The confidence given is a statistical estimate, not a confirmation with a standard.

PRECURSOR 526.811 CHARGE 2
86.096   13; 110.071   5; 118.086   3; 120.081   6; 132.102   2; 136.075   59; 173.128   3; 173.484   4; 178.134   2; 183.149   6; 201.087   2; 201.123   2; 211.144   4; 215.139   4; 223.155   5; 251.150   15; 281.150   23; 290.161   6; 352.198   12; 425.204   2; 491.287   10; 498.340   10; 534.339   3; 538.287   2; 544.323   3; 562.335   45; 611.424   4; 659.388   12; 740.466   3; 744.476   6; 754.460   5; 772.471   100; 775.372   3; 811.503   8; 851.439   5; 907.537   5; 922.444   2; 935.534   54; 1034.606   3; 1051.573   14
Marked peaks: y1 +V = 118.086; y2 +Y = 281.150; y4 +PL = 491.287; b2 +HL = 251.150; b3 +T = 352.198; b5 +PL = 562.335; b6 +P = 659.388; b7 +L = 772.471; b8 +Y = 935.534; b5-H2O = 544.323; b7-H2O = 754.460; a2 = 223.155; a5 = 534.339; a7 = 744.476; a8 = 907.537; internal-PL-CO = 183.149; internal-PL = 211.144; internal-LT = 215.139; imm(L/I) = 86.096; imm(H) = 110.071; imm(Y) = 136.075
Best match: HLTPLPLYV [0.99]
Mods: none
Matched intensity: 83%
Bond coverage: 6 of 8
Order not fixed by the main ion series: H1-L2, P4-L5

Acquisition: The sample material stems from Homo sapiens. Sample details: run type: fraction series; strain: SK-N-MC expressing HLA-A*02:01; material: cells; health: Ewing sarcoma; treatment: untreated; extract: HLA class I peptides (bb7.2 immunoprecipitation); fraction: 3. No enzymatic digestion preceded the measurement of these peptides. The experiment used Orbitrap Fusion as its mass spectrometer.